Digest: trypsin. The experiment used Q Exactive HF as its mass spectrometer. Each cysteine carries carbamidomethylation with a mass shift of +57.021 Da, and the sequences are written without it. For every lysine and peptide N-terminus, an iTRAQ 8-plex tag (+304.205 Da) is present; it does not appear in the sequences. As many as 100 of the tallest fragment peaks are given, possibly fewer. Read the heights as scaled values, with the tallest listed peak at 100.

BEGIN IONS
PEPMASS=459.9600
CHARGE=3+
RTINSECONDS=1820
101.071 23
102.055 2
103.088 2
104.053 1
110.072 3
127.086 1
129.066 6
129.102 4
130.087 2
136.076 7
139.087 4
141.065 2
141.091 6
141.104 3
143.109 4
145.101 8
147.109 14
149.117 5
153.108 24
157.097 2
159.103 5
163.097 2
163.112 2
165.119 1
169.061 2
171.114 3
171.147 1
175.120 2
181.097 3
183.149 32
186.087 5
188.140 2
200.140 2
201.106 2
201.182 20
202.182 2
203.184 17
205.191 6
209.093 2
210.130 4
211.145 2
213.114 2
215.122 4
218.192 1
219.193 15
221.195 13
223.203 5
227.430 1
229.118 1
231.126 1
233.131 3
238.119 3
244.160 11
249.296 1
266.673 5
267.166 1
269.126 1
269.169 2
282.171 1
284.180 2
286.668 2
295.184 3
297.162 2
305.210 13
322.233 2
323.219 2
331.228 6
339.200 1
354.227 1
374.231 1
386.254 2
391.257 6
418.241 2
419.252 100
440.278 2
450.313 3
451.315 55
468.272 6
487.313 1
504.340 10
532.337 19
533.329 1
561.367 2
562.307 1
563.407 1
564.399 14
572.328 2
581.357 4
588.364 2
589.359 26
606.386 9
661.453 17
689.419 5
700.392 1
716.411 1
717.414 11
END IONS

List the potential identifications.
NLGQPIK, 99%

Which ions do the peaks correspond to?
101.071  imm Q
171.114  int(LG)
186.087  int(GQ)
305.210  tag ion
331.228  y3++
339.200  int(QPI)
391.257  a1
419.252  b1
451.315  y1
504.340  a2
532.337  b2
561.367  a3
564.399  y2
572.328  b3-NH3
589.359  b3
661.453  y3
689.419  a4
700.392  b4-NH3
717.414  b4